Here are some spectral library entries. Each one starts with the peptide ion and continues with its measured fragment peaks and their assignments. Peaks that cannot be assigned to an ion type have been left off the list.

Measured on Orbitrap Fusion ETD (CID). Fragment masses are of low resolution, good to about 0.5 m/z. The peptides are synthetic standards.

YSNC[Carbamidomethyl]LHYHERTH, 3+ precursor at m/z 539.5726
223.08	8 = a2
251.06	8 = b2
421.82	9 = y6^2+
490.18	8 = y7^2+
533.78	100 = parent-H2O^3+
626.97	18 = y9^2+
683.77	42 = y10^2+
722.39	10 = b11-H2O^2+
727.47	69 = y11^2+
Confidence: 99%

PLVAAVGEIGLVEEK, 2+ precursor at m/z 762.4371
310.12	8 = b3
353.26	9 = a4
381.21	14 = b4
387.20	11 = y3-H2O
405.15	12 = y3
424.24	8 = a5
452.20	34 = b5
504.28	16 = y4
551.35	39 = b6
552.30	10 = b6 isotope
617.29	14 = y5
674.26	41 = y6
737.44	20 = b8
753.07	65 = parent-H2O^2+
787.42	18 = y7
850.44	28 = b9
907.41	14 = b10
916.45	20 = y8
973.43	100 = y9
974.47	23 = y9 isotope
1020.56	18 = b11
1072.54	52 = y10
1073.59	11 = y10 isotope
1119.62	23 = b12
1120.67	8 = b12 isotope
1143.53	27 = y11
1214.64	28 = y12
1248.67	9 = b13
1313.74	16 = y13
Confidence: 99%

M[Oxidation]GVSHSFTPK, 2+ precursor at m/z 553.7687
205.13	5 = b2
244.12	8 = y2
304.10	8 = b3
475.31	5 = y4-NH3
510.14	5 = b5-H2O
544.59	100 = parent-H2O^2+
579.30	5 = y5
716.40	8 = y6
803.35	19 = y7
804.37	4 = y7 isotope
845.35	7 = b8-H2O
863.33	11 = b8
959.42	5 = y9
Confidence: 99%

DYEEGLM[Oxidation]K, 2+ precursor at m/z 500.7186
147.13	2 = y1
251.00	59 = a2
261.06	3 = b2-H2O
279.03	37 = b2
294.09	5 = y2
407.18	3 = y3
408.13	17 = b3
409.11	3 = b3 isotope
443.18	5 = y7^2+
464.21	26 = y4
465.16	5 = y4 isotope
491.72	61 = parent-H2O^2+
519.19	3 = b4-H2O
537.16	10 = b4
593.22	44 = y5
704.32	4 = y6-H2O
707.26	3 = b6
722.32	100 = y6
723.31	21 = y6 isotope
836.25	2 = b7-H2O
854.25	10 = b7
855.29	2 = b7 isotope
Confidence: 99%

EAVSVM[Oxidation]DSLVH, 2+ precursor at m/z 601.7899
201.03	6 = b2
282.12	15 = b3-H2O
300.13	10 = b3
351.14	11 = y3-NH3
368.13	11 = y3
369.08	16 = b4-H2O
408.81	7 = y7^2+
452.28	56 = y8^2+
455.21	11 = y4
468.18	17 = b5-H2O
486.18	7 = b5
501.82	60 = y9^2+
537.34	6 = y10^2+
570.30	32 = y5
571.31	7 = y5 isotope
592.90	77 = parent-H2O^2+
615.28	9 = b6-H2O
717.28	100 = y6
718.44	18 = y6 isotope
730.28	6 = b7-H2O
748.29	4 = b7
816.35	28 = y7
835.34	4 = b8
885.39	5 = y8-H2O
903.35	93 = y8
904.33	20 = y8 isotope
1002.41	9 = y9
1029.41	7 = b10-H2O
Confidence: 99%